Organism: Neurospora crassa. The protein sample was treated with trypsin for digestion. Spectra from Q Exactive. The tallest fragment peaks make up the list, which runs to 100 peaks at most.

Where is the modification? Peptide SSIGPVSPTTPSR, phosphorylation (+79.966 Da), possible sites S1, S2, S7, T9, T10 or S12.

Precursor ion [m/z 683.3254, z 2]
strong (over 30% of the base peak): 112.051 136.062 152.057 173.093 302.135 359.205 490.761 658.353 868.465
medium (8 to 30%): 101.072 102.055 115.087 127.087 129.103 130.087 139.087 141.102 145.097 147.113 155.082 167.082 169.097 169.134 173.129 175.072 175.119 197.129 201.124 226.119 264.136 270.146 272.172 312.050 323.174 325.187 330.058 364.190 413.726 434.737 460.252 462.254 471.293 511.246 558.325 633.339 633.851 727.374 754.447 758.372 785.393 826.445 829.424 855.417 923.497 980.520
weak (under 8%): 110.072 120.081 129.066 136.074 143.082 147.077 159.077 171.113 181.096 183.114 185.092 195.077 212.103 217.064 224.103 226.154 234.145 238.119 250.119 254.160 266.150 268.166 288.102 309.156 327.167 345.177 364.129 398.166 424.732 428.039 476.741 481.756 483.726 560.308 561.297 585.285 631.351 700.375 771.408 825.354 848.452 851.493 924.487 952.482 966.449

When tested against y5+ at 561.297 and y6+ at 658.353, the placement at S7 holds and the placement at T9 does not. On the basis of y4+ at 460.252, y5+ at 561.297 and y6+ at 658.353, the site that fits is S7, not T10. Ion evidence (b2+ at 175.072, y9++ at 511.246 and y7+ at 825.354) fits S7, not S2. S7 is the modified position, so the peptide reads SSIGPVS(+79.97)PTTPSR.

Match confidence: firm, 99%
Explained peaks:
- 147.077: a2+
- 175.072: b2+
- 175.119: y1+
- 268.166: int. IGP
- 270.146: b3-H2O+
- 327.167: b4-H2O+
- 345.177: b4+
- 359.205: y3+
- 364.129: int. PVS(+79.97)
- 364.190: y7-H3PO4++
- 413.726: y8-H3PO4++
- 460.252: y4+
- 462.254: y9-H3PO4++
- 490.761: y10-H3PO4++
- 511.246: y9++
- 561.297: y5+
- 658.353: y6+
- 727.374: y7-H3PO4+
- 825.354: y7+
- 826.445: y8-H3PO4+
- 923.497: y9-H3PO4+
- 980.520: y10-H3PO4+